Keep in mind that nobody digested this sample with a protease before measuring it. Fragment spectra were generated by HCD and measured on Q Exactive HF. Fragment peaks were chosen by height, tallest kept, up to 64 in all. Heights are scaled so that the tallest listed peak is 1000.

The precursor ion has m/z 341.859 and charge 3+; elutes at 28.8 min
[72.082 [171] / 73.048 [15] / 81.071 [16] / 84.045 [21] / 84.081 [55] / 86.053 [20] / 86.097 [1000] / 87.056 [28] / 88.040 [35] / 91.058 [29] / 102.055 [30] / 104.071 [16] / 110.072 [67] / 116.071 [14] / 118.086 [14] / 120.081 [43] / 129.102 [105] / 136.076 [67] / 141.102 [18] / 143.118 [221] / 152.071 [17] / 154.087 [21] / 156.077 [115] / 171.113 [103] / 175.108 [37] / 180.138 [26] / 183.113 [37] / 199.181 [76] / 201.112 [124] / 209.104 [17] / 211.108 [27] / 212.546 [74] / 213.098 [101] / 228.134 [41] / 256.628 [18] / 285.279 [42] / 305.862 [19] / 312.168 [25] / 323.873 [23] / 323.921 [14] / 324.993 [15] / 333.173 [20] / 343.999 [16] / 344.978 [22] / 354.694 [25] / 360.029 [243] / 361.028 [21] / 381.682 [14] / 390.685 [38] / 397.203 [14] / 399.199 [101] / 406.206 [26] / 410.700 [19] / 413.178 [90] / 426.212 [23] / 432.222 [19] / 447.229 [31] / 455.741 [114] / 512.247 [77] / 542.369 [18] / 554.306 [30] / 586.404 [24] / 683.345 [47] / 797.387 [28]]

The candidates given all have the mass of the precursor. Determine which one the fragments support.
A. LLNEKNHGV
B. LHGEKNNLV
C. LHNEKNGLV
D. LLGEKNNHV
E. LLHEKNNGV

A
Matched b and y ions per candidate: 9 for A, 3 for B, 3 for C, 4 for D and 5 for E.

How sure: secure, 99%
Explained peaks: 118.086 y1, 175.108 y2, 312.168 y3, 426.212 y4, 554.306 y5, 683.345 y6, 797.387 y7, 399.199 y7^2+, 455.741 y8^2+, 333.173 y6-H2O^2+, 390.685 y7-NH3^2+, 447.229 y8-NH3^2+, 199.181 a2, 228.134 int. LN, 72.082 imm. V, 84.045 imm. E-H2O, 84.081 imm. K-NH3, 86.097 imm. L/I, 87.056 imm. N, 102.055 imm. E, 110.072 imm. H